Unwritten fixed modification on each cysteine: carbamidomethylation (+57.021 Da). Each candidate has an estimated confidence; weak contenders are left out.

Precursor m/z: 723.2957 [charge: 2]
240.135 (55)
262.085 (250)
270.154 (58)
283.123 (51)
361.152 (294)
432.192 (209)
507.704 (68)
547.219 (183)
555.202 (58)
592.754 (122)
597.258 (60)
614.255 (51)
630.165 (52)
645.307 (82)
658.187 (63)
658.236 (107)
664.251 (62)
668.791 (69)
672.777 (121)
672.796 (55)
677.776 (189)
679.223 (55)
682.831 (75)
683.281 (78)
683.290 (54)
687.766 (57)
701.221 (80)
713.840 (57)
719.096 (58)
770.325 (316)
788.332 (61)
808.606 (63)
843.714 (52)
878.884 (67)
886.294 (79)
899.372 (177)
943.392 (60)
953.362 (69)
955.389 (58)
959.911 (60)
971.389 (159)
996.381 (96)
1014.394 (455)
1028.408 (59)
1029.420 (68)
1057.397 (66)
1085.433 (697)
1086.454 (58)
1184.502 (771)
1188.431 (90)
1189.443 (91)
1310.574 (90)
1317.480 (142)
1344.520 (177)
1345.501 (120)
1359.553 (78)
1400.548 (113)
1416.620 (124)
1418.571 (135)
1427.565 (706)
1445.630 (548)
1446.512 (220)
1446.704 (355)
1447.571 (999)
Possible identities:
1. TCVADESHAGCE(-18.01)K: highly likely
Mass error: +4.0 ppm; Bond coverage: 10 of 12; Protein: Albumin (ALB, P02769); Residues: 76-88; Taxon: Bos taurus
Peaks accounted for:
240.135  y2-H2O
262.085  b2
361.152  b3
432.192  b4
507.704  y9(2+)
547.219  b5
592.754  y11(2+)
664.251  y12-NH3(2+)
672.777  y12(2+)
683.290  y6
770.325  y7
899.372  y8
943.392  a9
971.389  b9
996.381  y9-H2O
1014.394  y9
1028.408  b10
1029.420  b10 iso1
1085.433  y10
1184.502  y11
1188.431  b11
1189.443  b11 iso1
1344.520  y12

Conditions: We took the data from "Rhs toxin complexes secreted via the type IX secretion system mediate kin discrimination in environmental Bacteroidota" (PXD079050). Organism(s): Chryseobacterium nematophagum. Experimental condition: material: culture supernatant (secreted proteins); time: overnight culture; extract: TCA precipitation. The sample was digested using trypsin. Mass spectrometer used: timsTOF HT.